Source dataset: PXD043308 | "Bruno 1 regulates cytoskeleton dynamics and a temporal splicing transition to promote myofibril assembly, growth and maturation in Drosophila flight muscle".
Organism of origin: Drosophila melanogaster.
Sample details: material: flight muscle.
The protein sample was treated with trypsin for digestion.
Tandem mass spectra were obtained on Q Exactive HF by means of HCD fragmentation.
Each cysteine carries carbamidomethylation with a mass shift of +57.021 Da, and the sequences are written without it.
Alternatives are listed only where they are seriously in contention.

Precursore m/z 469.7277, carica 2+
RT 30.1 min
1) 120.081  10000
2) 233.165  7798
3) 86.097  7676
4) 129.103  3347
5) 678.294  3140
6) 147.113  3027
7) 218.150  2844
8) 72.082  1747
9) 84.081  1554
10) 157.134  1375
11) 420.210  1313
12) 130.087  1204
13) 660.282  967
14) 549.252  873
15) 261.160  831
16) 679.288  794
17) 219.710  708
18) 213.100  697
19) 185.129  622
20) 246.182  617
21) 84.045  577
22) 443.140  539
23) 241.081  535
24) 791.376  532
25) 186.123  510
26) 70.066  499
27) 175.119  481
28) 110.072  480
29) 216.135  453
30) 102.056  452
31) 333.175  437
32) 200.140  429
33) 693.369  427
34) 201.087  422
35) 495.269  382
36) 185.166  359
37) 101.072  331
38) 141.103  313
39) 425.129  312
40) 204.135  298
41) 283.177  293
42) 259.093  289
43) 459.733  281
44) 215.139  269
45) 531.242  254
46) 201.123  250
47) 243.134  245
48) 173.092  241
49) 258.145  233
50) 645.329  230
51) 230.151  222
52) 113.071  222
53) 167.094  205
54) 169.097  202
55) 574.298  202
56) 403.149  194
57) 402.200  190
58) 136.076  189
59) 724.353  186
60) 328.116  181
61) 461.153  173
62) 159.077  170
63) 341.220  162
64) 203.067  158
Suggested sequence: FIEESDAK (very strong, 99%)
Formula: C41H63N9O16
Precursor error: +1.7 ppm
Intensity explained: 76%
Backbone bonds with an ion: 7 of 7
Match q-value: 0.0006
Protein: ABC-type glutathione-S-conjugate transporter (MRP, Q7KTC0)
Location: 1191-1198
Taxon: Drosophila melanogaster
Neutral mass: 937.441 Da
Residues whose order the peaks leave open: none
Peaks accounted for:
1) 120.081  10000 <immonium F>
2) 233.165  7798 <a2>
3) 86.097  7676 <immonium L/I>
4) 129.103  3347 <y1-H2O>
5) 678.294  3140 <y6>
6) 147.113  3027 <y1>
7) 218.150  2844 <y2>
8) 72.082  1747 <?>
9) 84.081  1554 <immonium K-NH3>
10) 157.134  1375 <?>
11) 420.210  1313 <y4>
12) 130.087  1204 <y1-NH3>
13) 660.282  967 <y6-H2O>
14) 549.252  873 <y5>
15) 261.160  831 <b2>
16) 679.288  794 <?>
17) 219.710  708 <?>
18) 213.100  697 <?>
19) 185.129  622 <?>
20) 246.182  617 <?>
21) 84.045  577 <immonium E-H2O>
22) 443.140  539 <?>
23) 241.081  535 <internal-EE-H2O>
24) 791.376  532 <y7>
25) 186.123  510 <?>
26) 70.066  499 <?>
27) 175.119  481 <?>
28) 110.072  480 <?>
29) 216.135  453 <?>
30) 102.056  452 <immonium E>
31) 333.175  437 <y3>
32) 200.140  429 <y2-H2O>
33) 693.369  427 <?>
34) 201.087  422 <?>
35) 495.269  382 <?>
36) 185.166  359 <?>
37) 101.072  331 <?>
38) 141.103  313 <?>
39) 425.129  312 <?>
40) 204.135  298 <?>
41) 283.177  293 <?>
42) 259.093  289 <internal-EE>
43) 459.733  281 <?>
44) 215.139  269 <internal-IE-CO>
45) 531.242  254 <y5-H2O>
46) 201.123  250 <y2-NH3>
47) 243.134  245 <internal-IE>
48) 173.092  241 <?>
49) 258.145  233 <?>
50) 645.329  230 <?>
51) 230.151  222 <?>
52) 113.071  222 <?>
53) 167.094  205 <?>
54) 169.097  202 <?>
55) 574.298  202 <?>
56) 403.149  194 <internal-ESDA>
57) 402.200  190 <y4-H2O>
58) 136.076  189 <?>
59) 724.353  186 <?>
60) 328.116  181 <?>
61) 461.153  173 <internal-EESD>
62) 159.077  170 <?>
63) 341.220  162 <?>
64) 203.067  158 <internal-SD>